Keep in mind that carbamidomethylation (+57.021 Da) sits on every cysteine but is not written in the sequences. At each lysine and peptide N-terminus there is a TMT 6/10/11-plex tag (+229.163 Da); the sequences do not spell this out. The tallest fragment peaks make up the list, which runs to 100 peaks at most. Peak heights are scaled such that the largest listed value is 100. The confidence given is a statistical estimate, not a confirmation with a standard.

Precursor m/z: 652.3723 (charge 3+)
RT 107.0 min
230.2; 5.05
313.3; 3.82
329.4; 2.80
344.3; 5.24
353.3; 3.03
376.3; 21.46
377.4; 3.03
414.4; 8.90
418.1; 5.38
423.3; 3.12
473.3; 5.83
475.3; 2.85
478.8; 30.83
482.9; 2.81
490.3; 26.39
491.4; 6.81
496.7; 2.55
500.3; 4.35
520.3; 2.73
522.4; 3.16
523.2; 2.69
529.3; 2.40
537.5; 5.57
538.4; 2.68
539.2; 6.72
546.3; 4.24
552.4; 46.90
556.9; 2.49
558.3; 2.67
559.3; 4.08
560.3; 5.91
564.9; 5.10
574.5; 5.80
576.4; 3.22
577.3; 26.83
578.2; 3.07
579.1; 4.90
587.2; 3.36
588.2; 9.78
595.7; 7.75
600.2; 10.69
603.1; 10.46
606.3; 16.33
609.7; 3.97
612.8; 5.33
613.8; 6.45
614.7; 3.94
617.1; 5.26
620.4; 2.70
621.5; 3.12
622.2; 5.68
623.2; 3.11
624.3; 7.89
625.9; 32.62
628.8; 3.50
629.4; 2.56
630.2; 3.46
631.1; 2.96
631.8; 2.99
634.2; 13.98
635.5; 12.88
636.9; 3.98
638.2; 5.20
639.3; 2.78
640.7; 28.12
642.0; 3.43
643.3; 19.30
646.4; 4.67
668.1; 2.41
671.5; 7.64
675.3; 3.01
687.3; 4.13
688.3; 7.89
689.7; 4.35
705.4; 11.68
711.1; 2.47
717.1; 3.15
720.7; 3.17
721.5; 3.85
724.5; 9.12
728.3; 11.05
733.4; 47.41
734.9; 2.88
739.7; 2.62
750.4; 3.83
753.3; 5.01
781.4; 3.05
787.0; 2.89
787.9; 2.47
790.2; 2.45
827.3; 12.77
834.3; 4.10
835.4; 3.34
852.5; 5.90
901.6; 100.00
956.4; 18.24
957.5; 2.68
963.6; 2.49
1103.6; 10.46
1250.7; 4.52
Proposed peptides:
1) TINAVVEFFQSNK, very strong
Mods: only the fixed ones; Chemical formula: C84[13C]8H145N19[15N]2O25; Monoisotopic mass: 1954.0930 Da; Precursor error: +1.1 ppm; Share of listed intensity explained: 42%; Bond coverage: 9 of 12; Species: Mus musculus; Neutral mass: 1954.095 Da
Annotation: 733.4 -> b11++, 552.4 -> b8++, 625.9 -> b9++, 478.8 -> b7++, 577.3 -> y3, 490.3 -> y2, 376.3 -> y1, 956.4 -> b7, 705.4 -> y4, 728.3 -> b5, 1103.6 -> b8, 724.5 -> b11-H2O++, 414.4 -> b6++, 688.3 -> y4-NH3, 491.4 -> y2 isotope, 560.3 -> y3-NH3, 852.5 -> y5, 473.3 -> y2-NH3, 1250.7 -> b9, 500.3 -> y6++, 559.3 -> y3-H2O, 578.2 -> y3 isotope, 377.4 -> y1 isotope, 957.5 -> b7 isotope, 558.3 -> b3

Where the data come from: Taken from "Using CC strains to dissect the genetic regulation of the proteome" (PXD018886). Sample: Mus musculus. Sample details: material: liver; strain: Collaborative Cross inbred strains (mixed); mixed: 10 Collaborative Cross mice of both sexes plus pooled reference channel. Proteolysis was carried out with trypsin. Precursors were fragmented using CID; instrument: Orbitrap Fusion Lumos. Fragment masses are of low resolution, good to about 0.5 m/z.